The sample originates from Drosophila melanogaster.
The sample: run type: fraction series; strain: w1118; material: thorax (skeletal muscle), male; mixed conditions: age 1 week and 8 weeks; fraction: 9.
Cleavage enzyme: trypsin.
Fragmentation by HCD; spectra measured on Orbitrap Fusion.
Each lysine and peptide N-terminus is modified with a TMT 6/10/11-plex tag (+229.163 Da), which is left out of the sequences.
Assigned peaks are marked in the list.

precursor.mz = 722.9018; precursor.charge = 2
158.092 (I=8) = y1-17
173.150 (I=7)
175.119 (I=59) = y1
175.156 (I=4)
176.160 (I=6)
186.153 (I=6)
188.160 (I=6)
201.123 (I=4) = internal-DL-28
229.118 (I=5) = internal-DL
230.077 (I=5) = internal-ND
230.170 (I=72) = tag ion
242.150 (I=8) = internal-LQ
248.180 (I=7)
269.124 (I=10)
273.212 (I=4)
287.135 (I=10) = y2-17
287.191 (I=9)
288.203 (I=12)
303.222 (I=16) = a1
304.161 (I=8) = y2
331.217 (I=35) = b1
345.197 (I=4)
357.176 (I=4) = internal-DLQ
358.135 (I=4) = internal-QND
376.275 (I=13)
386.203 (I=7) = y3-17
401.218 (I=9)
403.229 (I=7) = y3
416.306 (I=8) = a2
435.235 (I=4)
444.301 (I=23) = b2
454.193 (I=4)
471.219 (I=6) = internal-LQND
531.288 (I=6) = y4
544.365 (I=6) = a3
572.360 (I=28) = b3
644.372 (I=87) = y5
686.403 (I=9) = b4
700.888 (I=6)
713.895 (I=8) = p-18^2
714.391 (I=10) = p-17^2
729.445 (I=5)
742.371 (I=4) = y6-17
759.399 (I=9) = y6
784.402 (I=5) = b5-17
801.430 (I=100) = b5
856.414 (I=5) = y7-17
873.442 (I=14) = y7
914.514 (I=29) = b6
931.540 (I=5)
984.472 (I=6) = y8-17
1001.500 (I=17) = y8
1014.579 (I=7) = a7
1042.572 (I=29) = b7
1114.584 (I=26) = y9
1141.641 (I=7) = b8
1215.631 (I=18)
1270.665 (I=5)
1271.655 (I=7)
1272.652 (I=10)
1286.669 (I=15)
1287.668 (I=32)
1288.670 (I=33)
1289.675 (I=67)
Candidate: TLQNDLQVER
How sure: near certain, 99%
Mods: only the fixed ones
Molecular formula: C58[13C]4H106N17[15N]O21
Mass error: +0.4 ppm
Share of listed intensity explained: 69%
Protein: Pupal cuticle protein (Pcp, P14484)
Protein positions: 32-41
Precursor neutral mass: 1443.789 Da
Order not fixed by the main ion series: none